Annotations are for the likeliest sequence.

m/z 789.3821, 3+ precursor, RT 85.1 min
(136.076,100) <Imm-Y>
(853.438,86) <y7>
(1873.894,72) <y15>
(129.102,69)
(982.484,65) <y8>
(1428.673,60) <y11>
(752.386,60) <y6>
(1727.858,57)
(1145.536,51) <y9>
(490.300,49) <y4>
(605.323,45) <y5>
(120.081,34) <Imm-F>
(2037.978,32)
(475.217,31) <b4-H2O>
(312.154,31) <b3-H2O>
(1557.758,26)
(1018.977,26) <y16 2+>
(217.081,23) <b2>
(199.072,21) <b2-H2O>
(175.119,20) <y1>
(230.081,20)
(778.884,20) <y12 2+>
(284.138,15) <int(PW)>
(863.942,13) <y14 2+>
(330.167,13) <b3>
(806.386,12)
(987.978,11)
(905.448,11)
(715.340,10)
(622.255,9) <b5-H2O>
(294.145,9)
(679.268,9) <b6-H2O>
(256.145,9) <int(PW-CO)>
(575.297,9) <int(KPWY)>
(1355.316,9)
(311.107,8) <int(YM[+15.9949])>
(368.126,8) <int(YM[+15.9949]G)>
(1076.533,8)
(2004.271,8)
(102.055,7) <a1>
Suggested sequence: ESIYM[+15.9949]GIKPWYETFDTTLR
Probability: 0.99
Other contenders: none in contention
Calculated mass: 2365.1300 Da; Precursor error: -2.3 ppm; Cleavages seen: 13 of 18; Residues whose order the peaks leave open: E1-S2, G6-I7, P9-W10, T16-L18

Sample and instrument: Sample: Drosophila melanogaster. Sperm in LDS buffer with reducing agent, 1D SDS-PAGE, in-gel trypsin digestion; nano C18 EASY-spray column, 120 min acetonitrile gradient; Q Exactive, data-dependent Top 20 MS/MS. The sample: strain: w1118; material: sperm from seminal vesicles; time: 7 days old; medium: cornmeal medium. Protease: trypsin. Measured on Q Exactive.